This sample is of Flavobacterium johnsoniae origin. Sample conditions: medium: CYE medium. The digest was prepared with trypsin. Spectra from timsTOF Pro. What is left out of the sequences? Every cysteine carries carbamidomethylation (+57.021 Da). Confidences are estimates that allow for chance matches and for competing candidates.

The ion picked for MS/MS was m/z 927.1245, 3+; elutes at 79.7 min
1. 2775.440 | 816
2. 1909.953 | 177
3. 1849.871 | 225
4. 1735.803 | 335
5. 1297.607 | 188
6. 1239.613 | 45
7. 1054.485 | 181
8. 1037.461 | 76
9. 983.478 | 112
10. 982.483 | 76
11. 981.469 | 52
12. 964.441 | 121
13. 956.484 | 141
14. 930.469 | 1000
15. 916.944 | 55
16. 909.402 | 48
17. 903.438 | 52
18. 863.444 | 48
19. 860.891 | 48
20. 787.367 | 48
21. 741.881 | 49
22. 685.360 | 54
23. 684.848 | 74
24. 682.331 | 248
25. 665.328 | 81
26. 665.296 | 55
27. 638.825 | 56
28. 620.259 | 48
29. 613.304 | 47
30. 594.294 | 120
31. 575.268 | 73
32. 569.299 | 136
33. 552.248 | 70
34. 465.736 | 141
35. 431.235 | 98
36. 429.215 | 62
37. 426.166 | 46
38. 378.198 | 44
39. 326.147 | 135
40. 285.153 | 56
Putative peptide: AYLTYAWWLENPNNIPTYPEAPR [tentative]
Measured neutral mass: 2778.352 Da
Annotated peaks:
| m/z | ion |
|---|---|
| 285.153 | y5++ |
| 326.147 | int NPN |
| 378.198 | int YLT |
| 431.235 | b4-H2O+ |
| 465.736 | y8++ |
| 569.299 | y5+ |
| 594.294 | b5-H2O+ |
| 665.328 | b6-H2O+ |
| 684.848 | y12++ |
| 741.881 | y13++ |
| 903.438 | y22+++ |
| 930.469 | y8+ |
| 1037.461 | b8-H2O+ |
| 1297.607 | b10+ |
| 1849.871 | b15+ |